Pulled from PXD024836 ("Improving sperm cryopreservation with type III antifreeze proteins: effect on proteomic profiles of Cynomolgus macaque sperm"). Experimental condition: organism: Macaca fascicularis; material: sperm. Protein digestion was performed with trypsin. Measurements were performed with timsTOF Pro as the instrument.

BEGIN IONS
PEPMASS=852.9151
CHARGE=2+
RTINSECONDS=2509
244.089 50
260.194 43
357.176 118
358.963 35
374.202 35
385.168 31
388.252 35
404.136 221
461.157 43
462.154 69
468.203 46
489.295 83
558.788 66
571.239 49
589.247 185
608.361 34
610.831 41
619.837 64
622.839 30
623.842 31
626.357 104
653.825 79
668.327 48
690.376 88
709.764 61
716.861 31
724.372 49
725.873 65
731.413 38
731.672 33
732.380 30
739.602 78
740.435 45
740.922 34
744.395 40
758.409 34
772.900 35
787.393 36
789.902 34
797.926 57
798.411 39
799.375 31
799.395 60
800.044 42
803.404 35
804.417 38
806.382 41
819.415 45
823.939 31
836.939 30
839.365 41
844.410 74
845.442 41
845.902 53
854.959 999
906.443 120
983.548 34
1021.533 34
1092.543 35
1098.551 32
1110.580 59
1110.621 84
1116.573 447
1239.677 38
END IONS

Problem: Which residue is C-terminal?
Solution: Residue: arginine (R).

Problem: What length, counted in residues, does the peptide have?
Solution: Length: 15 residues.

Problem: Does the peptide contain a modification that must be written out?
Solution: Yes, the following: carbamidomethylation on C1.

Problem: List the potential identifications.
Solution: C[Carbamidomethyl]GWGKPISESLESVR
Match probability: 0.99

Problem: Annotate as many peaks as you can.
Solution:
  1116.573 y10+
  404.136 b3+
  589.247 b5+
  906.443 y8+
  690.376 y6+
  844.410 prec-NH3++
  558.788 y10++
  799.395 b7+
  571.239 b5-H2O+
  819.415 y7+
  461.157 b4+
  744.395 y13++
  772.900 y14++
  1098.551 y10-H2O+
  622.839 y11++

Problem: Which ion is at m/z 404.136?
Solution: m/z 404.136 is due to b3+, that is, the first 3 residues (CGW), charge 1+.

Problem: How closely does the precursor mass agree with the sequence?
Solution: That is an error of -8.5 ppm, since the calculated m/z is 852.9223.